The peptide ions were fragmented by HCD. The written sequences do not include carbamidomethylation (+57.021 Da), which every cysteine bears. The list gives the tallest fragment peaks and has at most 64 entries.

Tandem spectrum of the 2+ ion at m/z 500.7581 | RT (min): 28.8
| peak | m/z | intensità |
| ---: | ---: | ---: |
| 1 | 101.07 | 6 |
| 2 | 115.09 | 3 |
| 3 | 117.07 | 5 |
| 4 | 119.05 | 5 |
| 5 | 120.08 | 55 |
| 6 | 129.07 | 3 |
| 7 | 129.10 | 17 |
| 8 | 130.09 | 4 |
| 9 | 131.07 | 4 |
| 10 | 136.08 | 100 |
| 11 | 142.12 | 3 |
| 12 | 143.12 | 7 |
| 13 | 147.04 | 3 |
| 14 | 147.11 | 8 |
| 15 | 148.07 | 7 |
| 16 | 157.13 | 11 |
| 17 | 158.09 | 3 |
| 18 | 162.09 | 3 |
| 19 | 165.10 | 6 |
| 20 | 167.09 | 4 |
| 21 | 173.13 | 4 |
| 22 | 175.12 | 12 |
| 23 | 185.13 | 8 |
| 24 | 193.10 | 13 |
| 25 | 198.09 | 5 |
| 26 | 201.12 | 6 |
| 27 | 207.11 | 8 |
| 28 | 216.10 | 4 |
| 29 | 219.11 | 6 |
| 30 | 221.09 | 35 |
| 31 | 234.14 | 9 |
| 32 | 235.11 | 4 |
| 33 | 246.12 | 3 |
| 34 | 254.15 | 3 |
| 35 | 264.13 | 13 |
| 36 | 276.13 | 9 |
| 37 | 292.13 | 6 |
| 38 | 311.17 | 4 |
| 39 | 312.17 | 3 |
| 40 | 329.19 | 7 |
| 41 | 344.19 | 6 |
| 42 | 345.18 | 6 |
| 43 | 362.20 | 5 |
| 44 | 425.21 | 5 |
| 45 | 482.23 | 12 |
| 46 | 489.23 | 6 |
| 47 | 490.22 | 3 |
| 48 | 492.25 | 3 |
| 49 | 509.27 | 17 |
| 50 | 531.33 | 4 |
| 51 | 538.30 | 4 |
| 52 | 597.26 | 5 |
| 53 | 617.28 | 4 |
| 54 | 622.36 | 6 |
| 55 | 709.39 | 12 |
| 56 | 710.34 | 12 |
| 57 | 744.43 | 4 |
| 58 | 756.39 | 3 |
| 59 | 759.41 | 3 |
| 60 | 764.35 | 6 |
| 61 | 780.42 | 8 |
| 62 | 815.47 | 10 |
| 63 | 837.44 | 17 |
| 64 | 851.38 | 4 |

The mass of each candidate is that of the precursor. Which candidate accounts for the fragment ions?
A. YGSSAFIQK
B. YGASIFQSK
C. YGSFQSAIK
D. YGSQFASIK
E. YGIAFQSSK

Which one? B, YGASIFQSK. Matching the b and y ions to the spectrum gives 4 for A, 11 for B, 4 for C, 4 for D and 5 for E.

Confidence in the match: high
Peak identities:
147.11	y(1)
234.14	y(2)
362.20	y(3)
509.27	y(4)
622.36	y(5)
709.39	y(6)
780.42	y(7)
837.44	y(8)
221.09	b(2)
292.13	b(3)
492.25	b(5)
129.10	y(1)-H2O
130.09	y(1)-NH3
344.19	y(3)-H2O
345.18	y(3)-NH3
193.10	a(2)
264.13	a(3)
129.07	int(GA)
173.13	int(SI-CO)
198.09	int(QS-H2O)
201.12	int(SI)
216.10	int(QS)
276.13	int(FQ)
101.07	Imm-Q
120.08	Imm-F
136.08	Imm-Y